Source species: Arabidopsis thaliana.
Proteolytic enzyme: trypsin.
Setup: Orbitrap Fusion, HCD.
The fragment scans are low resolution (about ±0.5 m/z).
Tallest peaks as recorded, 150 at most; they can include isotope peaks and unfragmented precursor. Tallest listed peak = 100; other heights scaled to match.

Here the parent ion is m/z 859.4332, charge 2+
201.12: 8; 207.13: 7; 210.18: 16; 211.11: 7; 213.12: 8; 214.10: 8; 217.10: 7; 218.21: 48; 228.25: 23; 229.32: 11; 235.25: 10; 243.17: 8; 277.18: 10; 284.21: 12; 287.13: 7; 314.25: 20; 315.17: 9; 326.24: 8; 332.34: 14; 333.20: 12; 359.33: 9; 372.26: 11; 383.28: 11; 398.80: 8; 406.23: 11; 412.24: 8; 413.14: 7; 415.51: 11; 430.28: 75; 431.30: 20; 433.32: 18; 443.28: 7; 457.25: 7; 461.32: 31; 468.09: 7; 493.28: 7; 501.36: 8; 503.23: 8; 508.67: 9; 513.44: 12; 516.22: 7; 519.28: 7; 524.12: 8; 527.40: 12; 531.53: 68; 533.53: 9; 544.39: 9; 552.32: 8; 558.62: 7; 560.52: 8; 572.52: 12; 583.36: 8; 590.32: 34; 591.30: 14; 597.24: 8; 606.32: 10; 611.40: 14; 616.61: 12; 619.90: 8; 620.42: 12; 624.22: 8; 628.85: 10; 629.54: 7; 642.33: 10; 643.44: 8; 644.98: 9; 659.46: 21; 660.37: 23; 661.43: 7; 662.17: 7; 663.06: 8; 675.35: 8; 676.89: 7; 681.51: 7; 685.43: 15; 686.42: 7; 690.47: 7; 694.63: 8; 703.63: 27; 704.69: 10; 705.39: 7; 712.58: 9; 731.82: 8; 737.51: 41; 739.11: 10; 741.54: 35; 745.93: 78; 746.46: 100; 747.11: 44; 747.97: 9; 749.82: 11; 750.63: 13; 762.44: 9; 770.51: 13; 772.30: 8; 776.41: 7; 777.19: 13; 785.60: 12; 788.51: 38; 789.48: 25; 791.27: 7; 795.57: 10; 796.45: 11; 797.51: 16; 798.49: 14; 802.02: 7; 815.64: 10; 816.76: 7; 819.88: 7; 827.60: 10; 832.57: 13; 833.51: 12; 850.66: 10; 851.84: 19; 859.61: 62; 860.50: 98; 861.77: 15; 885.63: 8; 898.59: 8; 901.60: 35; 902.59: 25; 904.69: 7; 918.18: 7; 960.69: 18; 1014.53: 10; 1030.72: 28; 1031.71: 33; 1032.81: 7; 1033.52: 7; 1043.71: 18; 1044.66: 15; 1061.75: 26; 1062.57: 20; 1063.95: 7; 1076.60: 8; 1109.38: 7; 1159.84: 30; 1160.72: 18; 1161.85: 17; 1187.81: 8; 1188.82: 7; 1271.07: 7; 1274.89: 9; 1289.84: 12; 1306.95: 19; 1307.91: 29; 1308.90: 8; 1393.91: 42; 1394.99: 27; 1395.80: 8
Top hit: KVPSFEELEQTPDAK
Estimated probability: 0.99
Modifications: none
Molecular formula: C76H120N18O27
Calculated mass: 1716.8570 Da
Precursor mass error: -3.0 ppm
Explained intensity: 26%
Backbone bonds with an ion: 10 of 14
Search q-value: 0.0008
Precursor neutral mass: 1716.852 Da
Termini: one end was not made by the enzyme
Interpreted peaks:
b2-H2O 210.18
y2 218.21
b2 228.25
b4 or y4-H2O 412.24
y4 430.28
y4 iso1 431.30
y5 531.53
y6 659.46
y13++ 745.93
y7-H2O 770.51
y7 788.51
y7 iso1 789.48
y14++ 795.57
p-H2O++ 850.66
y8 901.60
y8 iso1 902.59
y9 1030.72
b10 1187.81
b10 iso1 1188.82
y12 1393.91
y12 iso1 1394.99